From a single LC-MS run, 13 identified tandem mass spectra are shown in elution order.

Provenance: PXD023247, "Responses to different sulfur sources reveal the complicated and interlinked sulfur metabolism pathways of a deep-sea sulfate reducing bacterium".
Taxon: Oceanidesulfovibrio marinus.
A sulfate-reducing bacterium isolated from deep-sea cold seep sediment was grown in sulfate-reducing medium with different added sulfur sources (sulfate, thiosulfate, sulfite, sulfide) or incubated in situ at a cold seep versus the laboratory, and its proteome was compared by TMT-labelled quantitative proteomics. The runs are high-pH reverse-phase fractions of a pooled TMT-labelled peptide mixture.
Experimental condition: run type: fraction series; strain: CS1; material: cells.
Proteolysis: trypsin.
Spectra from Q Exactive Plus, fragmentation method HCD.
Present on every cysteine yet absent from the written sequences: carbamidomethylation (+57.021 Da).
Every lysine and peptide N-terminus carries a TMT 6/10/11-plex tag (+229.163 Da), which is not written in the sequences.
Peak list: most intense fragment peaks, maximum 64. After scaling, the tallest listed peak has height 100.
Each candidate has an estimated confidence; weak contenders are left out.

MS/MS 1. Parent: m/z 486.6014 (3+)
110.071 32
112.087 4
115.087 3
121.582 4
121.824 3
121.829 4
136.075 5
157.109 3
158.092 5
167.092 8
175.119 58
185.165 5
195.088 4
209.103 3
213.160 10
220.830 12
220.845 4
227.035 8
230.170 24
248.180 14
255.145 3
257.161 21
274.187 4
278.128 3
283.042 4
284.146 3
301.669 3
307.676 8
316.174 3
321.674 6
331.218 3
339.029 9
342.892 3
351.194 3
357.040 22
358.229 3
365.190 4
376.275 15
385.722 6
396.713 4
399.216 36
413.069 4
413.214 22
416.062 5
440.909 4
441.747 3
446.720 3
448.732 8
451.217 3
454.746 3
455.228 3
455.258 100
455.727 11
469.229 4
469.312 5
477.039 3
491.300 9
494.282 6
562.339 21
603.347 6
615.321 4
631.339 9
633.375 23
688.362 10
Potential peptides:
1. TYHGHAADK	99%
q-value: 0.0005 | Precursor neutral mass: 1456.782 Da | Residues the ladder does not order: none
Matched peaks: 110.07 is immonium H | 136.08 is immonium Y | 230.17 is tag ion | 316.17 is b3++ | 331.22 is b1 | 376.28 is y1 | 385.72 is y5++ | 413.21 is b5++ | 448.73 is b6++ | 491.30 is y2 | 494.28 is b2 | 562.34 is y3 | 603.35 is a3 | 631.34 is b3 | 633.38 is y4 | 688.36 is b4

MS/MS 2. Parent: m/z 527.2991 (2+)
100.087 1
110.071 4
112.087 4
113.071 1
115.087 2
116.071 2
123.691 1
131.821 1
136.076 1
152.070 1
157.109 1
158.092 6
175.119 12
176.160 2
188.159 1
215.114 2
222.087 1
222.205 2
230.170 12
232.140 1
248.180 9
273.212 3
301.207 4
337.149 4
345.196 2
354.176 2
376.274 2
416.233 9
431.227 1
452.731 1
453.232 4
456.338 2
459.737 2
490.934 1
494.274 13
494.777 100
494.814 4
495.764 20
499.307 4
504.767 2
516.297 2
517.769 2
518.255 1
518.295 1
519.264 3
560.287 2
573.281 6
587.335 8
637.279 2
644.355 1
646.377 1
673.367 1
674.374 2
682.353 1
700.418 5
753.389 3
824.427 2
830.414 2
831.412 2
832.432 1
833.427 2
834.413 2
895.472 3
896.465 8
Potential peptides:
1. AATSFTAR	90%
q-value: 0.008 | Precursor neutral mass: 1052.584 Da | Residues the ladder does not order: T3-S4, F5-A7
Matched peaks: 112.09 is immonium R-NH3 | 157.11 is y1-H2O | 158.09 is y1-NH3 | 175.12 is y1 | 230.17 is tag ion | 273.21 is a1 | 301.21 is b1 | 494.27 is y4 | 518.30 is p-H2O++ | 682.35 is y6 | 753.39 is y7

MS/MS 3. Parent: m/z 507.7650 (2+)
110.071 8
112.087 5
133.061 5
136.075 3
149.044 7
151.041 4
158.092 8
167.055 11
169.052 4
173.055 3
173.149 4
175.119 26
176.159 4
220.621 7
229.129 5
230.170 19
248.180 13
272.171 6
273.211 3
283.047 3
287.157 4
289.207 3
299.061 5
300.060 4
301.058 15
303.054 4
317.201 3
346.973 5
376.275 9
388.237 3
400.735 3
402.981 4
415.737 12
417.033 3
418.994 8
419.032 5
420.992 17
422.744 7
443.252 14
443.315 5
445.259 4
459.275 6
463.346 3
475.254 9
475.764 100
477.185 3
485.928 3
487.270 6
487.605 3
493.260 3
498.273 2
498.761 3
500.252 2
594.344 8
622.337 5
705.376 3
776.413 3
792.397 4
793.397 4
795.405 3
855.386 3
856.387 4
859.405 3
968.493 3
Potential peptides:
1. SAAYM(ox)AR	90%
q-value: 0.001 | Precursor neutral mass: 1013.515 Da | Residues the ladder does not order: M5-A6
Matched peaks: 112.09 is immonium R-NH3 | 136.08 is immonium Y | 158.09 is y1-NH3 | 175.12 is y1 | 229.13 is y2-NH3 | 230.17 is tag ion | 289.21 is a1 | 317.20 is b1 | 388.24 is b2 | 459.28 is b3 | 475.76 is p-CH4SO++ | 498.76 is p-H2O++ | 594.34 is a4 | 622.34 is b4 | 705.38 is b5-CH4SO | 776.41 is b6-CH4SO

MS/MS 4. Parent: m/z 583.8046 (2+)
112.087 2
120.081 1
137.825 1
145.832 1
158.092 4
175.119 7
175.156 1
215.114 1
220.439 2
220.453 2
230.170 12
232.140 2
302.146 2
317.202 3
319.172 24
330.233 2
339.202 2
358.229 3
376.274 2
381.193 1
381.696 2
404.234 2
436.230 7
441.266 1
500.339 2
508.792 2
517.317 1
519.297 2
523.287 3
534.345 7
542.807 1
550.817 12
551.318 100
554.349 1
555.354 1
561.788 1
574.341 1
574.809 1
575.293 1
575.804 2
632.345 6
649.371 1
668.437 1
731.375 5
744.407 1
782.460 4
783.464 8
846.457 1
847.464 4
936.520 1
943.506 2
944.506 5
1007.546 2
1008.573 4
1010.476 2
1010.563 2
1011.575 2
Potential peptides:
1. STTPDFNR	90%
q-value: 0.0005 | Precursor neutral mass: 1165.595 Da | Residues the ladder does not order: P4-D5, F6-N7
Matched peaks: 112.09 is immonium R-NH3 | 120.08 is immonium F | 158.09 is y1-NH3 | 175.12 is y1 | 230.17 is tag ion | 317.20 is b1 | 436.23 is y3 | 519.30 is b3 | 575.29 is p-NH3++ | 731.38 is b5
Probably mixed in: SSIDSAK [z=2] - 376.27 is y1 | 404.23 is b2 | 517.32 is b3 | 534.35 is y3 | 632.35 is b4 | 649.37 is y4

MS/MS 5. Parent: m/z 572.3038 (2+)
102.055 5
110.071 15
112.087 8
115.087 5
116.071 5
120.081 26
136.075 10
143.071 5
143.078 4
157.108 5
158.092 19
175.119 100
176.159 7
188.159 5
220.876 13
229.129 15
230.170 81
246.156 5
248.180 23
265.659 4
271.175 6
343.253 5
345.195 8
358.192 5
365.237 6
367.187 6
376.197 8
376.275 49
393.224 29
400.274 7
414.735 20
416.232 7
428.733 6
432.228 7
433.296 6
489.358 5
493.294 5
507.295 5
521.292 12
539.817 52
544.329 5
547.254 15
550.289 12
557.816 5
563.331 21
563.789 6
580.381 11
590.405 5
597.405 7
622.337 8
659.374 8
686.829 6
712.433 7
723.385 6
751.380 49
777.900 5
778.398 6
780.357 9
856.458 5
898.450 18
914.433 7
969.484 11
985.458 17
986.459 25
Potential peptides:
1. YQTEFAR	99%
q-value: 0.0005 | Precursor neutral mass: 1142.593 Da | Residues the ladder does not order: Y1-Q2
Matched peaks: 102.06 is immonium E | 112.09 is immonium R-NH3 | 120.08 is immonium F | 136.08 is immonium Y | 157.11 is y1-H2O | 158.09 is y1-NH3 | 175.12 is y1 | 229.13 is y2-NH3 | 230.17 is tag ion | 246.16 is y2 | 365.24 is a1 | 367.19 is y6-H2O++ | 393.22 is y3 | 493.29 is a2 | 521.29 is b2 | 563.79 is p-NH3++ | 622.34 is b3 | 723.39 is a4 | 751.38 is b4 | 898.45 is b5 | 969.48 is b6

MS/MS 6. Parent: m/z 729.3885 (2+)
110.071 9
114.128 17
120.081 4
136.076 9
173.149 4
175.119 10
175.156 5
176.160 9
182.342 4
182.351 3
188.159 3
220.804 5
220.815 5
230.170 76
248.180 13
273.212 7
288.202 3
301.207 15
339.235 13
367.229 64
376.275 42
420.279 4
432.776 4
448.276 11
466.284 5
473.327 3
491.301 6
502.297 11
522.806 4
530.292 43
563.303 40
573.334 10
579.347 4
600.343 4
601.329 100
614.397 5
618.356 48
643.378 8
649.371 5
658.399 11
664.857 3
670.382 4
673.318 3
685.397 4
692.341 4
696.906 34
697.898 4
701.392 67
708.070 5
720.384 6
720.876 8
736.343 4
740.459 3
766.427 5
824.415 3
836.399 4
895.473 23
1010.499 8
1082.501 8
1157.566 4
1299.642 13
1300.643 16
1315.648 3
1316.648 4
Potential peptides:
1. AFDEFQDK	99%
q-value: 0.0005 | Precursor neutral mass: 1456.762 Da | Residues the ladder does not order: F5-Q6
Matched peaks: 120.08 is immonium F | 230.17 is tag ion | 273.21 is a1 | 301.21 is b1 | 376.28 is y1 | 420.28 is a2 | 448.28 is b2 | 491.30 is y2 | 563.30 is b3 | 692.34 is b4 | 720.38 is p-H2O++ | 720.88 is p-NH3++ | 766.43 is y4 | 895.47 is y5 | 1010.50 is y6 | 1082.50 is b7 | 1157.57 is y7

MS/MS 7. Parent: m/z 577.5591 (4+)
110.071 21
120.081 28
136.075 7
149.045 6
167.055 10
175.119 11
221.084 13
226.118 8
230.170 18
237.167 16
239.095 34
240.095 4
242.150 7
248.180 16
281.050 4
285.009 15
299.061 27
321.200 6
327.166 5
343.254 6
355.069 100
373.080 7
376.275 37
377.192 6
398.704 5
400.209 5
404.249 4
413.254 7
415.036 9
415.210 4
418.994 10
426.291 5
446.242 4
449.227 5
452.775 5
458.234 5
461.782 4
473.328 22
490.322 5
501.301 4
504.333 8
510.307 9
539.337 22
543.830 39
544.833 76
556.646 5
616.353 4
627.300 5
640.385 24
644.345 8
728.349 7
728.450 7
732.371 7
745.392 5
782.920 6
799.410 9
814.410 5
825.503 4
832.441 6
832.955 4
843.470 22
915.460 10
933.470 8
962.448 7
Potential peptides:
1. YSM(ox)TFSPQTPPPPGTPK	99%
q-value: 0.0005 | Precursor neutral mass: 2306.207 Da | Residues the ladder does not order: Y1-M3, F5-S6, P7-T9, P13-T15
Matched peaks: 120.08 is immonium F | 136.08 is immonium Y | 230.17 is tag ion | 237.17 is y2++ | 327.17 is int. PQT | 376.28 is y1 | 404.25 is y6-H2O++ | 413.25 is y6++ | 446.24 is int. PPPPG | 452.78 is y7-H2O++ | 461.78 is y7++ | 473.33 is y2 | 501.30 is y8-H2O++ | 510.31 is y8++ | 616.35 is y10-NH3++ | 627.30 is b3 | 728.35 is b4 | 728.45 is y5 | 825.50 is y6 | 832.44 is y14-NH3++ | 962.45 is b6

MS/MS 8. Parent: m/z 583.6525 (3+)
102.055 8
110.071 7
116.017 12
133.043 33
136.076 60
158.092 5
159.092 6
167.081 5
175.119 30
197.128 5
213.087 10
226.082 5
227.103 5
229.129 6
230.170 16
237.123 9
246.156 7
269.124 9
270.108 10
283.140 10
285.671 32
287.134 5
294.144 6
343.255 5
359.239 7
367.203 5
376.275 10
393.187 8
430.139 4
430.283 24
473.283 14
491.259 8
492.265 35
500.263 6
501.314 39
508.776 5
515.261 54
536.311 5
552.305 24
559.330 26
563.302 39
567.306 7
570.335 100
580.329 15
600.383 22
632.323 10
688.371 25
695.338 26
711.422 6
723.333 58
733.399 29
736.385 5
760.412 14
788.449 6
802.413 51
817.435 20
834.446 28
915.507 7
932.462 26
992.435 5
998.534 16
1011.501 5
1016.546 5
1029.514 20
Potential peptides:
1. SIEENLTYPGQIR	99%
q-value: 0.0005 | Precursor neutral mass: 1747.936 Da | Residues the ladder does not order: S1-I2, G10-I12
Matched peaks: 102.06 is immonium E | 136.08 is immonium Y | 158.09 is y1-NH3 | 175.12 is y1 | 230.17 is tag ion | 283.14 is int. PGQ | 285.67 is y5++ | 367.20 is y6++ | 430.28 is b2 | 473.28 is y4 | 559.33 is b3 | 570.34 is y5 | 688.37 is b4 | 733.40 is y6 | 802.41 is b5 | 834.45 is y7 | 998.53 is b7-H2O | 1016.55 is b7

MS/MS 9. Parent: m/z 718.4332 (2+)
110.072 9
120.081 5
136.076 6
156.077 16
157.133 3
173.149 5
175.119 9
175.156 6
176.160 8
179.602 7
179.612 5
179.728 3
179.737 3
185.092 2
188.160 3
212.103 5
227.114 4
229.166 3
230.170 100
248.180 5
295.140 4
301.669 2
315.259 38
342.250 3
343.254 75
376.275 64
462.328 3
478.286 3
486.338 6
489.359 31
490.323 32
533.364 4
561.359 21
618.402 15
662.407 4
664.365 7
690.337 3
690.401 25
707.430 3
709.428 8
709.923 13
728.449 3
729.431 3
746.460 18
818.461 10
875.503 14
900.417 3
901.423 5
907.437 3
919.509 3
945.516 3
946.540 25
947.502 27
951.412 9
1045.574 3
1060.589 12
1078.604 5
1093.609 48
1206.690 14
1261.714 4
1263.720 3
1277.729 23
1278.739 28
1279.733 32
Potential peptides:
1. IFAEQEIK	99%
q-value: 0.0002 | Precursor neutral mass: 1434.852 Da | Residues the ladder does not order: none
Matched peaks: 120.08 is immonium F | 230.17 is tag ion | 315.26 is a1 | 343.25 is b1 | 376.28 is y1 | 462.33 is a2 | 489.36 is y2 | 490.32 is b2 | 533.36 is a3 | 561.36 is b3 | 618.40 is y3 | 662.41 is a4 | 690.40 is b4 | 709.43 is p-H2O++ | 709.92 is p-NH3++ | 728.45 is y4-H2O | 729.43 is y4-NH3 | 746.46 is y4 | 818.46 is b5 | 875.50 is y5 | 919.51 is a6 | 946.54 is y6 | 947.50 is b6 | 1060.59 is b7 | 1093.61 is y7

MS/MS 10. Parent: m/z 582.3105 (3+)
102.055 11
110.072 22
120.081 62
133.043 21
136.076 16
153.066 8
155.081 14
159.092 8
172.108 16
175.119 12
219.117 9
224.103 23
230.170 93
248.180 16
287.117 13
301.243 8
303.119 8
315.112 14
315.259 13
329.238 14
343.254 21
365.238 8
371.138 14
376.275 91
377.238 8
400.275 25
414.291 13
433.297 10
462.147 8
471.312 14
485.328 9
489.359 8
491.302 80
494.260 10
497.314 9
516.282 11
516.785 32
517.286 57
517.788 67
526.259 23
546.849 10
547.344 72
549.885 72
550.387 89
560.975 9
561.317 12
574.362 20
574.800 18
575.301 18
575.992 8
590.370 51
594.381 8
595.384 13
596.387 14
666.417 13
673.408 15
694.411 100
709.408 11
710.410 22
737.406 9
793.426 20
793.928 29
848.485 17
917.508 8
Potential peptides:
1. VAFFPGCM(ox)VDK	99%
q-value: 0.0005 | Precursor neutral mass: 1743.910 Da | Residues the ladder does not order: P5-G6
Matched peaks: 120.08 is immonium F | 133.04 is immonium C(cam) | 230.17 is tag ion | 301.24 is a1 | 315.11 is int. PGC | 329.24 is b1 | 376.28 is y1 | 400.28 is b2 | 462.15 is int. PGCM(ox) | 491.30 is y2 | 494.26 is y7-CH4SO++ | 526.26 is y7++ | 547.34 is b3 | 560.98 is p-CH4SO+++ | 590.37 is y3 | 666.42 is a4 | 673.41 is y4-CH4SO | 694.41 is b4 | 737.41 is y4 | 848.49 is b6

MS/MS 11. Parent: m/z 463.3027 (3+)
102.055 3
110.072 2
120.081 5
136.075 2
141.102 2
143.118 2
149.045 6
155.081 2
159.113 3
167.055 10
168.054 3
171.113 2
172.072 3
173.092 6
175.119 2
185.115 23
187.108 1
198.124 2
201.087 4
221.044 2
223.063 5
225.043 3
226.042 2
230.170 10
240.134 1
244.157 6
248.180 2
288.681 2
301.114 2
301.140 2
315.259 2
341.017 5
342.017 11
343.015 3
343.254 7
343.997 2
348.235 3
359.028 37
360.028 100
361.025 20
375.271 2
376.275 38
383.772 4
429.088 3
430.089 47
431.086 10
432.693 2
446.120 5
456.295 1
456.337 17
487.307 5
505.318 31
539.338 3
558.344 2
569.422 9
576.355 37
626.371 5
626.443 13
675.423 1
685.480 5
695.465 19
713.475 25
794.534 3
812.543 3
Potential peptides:
1. LLLGSVAEK	99%
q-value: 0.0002 | Precursor neutral mass: 1386.886 Da | Residues the ladder does not order: none
Matched peaks: 102.06 is immonium E | 230.17 is tag ion | 244.16 is y2-H2O++ | 288.68 is y3++ | 315.26 is a1 | 343.25 is b1 | 376.28 is y1 | 456.34 is b2 | 487.31 is y2-H2O | 505.32 is y2 | 558.34 is y3-H2O | 569.42 is b3 | 576.36 is y3 | 626.44 is b4 | 675.42 is y4 | 685.48 is a5 | 695.47 is b5-H2O | 713.48 is b5 | 794.53 is b6-H2O | 812.54 is b6

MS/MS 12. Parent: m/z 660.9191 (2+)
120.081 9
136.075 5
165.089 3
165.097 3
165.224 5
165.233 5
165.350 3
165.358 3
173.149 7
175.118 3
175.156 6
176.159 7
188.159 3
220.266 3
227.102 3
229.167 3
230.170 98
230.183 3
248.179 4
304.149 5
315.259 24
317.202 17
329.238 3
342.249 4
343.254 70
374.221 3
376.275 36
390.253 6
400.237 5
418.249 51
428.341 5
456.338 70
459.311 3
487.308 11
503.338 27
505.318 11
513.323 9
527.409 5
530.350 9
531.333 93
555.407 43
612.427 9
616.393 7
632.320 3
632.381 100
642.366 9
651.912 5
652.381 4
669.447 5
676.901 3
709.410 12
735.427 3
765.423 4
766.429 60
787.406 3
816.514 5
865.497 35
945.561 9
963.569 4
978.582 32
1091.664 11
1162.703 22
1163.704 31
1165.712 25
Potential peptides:
1. LLVGGFEK	99%
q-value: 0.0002 | Precursor neutral mass: 1319.824 Da | Residues the ladder does not order: none
Matched peaks: 120.08 is immonium F | 230.17 is tag ion | 315.26 is a1 | 343.25 is b1 | 376.28 is y1 | 428.34 is a2 | 456.34 is b2 | 487.31 is y2-H2O | 505.32 is y2 | 527.41 is a3 | 555.41 is b3 | 612.43 is b4 | 651.91 is p-H2O++ | 652.38 is y3 | 669.45 is b5 | 709.41 is y4 | 766.43 is y5 | 816.51 is b6 | 865.50 is y6 | 945.56 is b7 | 978.58 is y7

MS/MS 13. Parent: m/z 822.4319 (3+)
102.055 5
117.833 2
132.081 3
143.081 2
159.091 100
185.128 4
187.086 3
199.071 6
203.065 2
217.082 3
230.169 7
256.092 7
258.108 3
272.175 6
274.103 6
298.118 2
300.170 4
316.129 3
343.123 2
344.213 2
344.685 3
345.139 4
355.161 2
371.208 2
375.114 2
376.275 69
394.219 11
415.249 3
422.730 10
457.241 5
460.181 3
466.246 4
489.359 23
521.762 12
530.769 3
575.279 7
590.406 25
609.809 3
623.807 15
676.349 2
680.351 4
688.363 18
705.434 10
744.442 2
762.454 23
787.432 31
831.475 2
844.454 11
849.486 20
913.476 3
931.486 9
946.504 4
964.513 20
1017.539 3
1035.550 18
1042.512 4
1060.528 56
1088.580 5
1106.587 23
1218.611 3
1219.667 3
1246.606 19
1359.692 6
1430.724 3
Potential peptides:
1. NACLVGSEWIAADSGDTIK	99%
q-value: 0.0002 | Precursor neutral mass: 2464.274 Da | Residues the ladder does not order: none
Matched peaks: 102.06 is immonium E | 143.08 is int. AA | 159.09 is immonium W | 185.13 is int. IA | 199.07 is int. SE-H2O | 203.07 is int. DS | 217.08 is int. SE | 230.17 is tag ion | 256.09 is int. GSE-H2O | 258.11 is int. AAD | 272.18 is int. WI-CO | 274.10 is int. GSE | 298.12 is int. EW-H2O | 300.17 is int. WI | 316.13 is int. EW | 344.21 is b1 | 345.14 is int. AADS | 371.21 is int. WIA | 375.11 is int. DSGD | 376.28 is y1 | 415.25 is b2 | 460.18 is int. GSEW | 489.36 is y2 | 575.28 is b3 | 590.41 is y3 | 688.36 is b4 | 705.43 is y4 | 744.44 is y5-H2O | 762.45 is y5 | 787.43 is b5 | 831.48 is y6-H2O | 844.45 is b6 | 849.49 is y6 | 913.48 is b7-H2O | 931.49 is b7 | 946.50 is y7-H2O | 964.51 is y7 | 1017.54 is y8-H2O | 1035.55 is y8 | 1042.51 is b8-H2O | 1060.53 is b8 | 1088.58 is y9-H2O | 1106.59 is y9 | 1218.61 is a9 | 1219.67 is y10 | 1246.61 is b9 | 1359.69 is b10 | 1430.72 is b11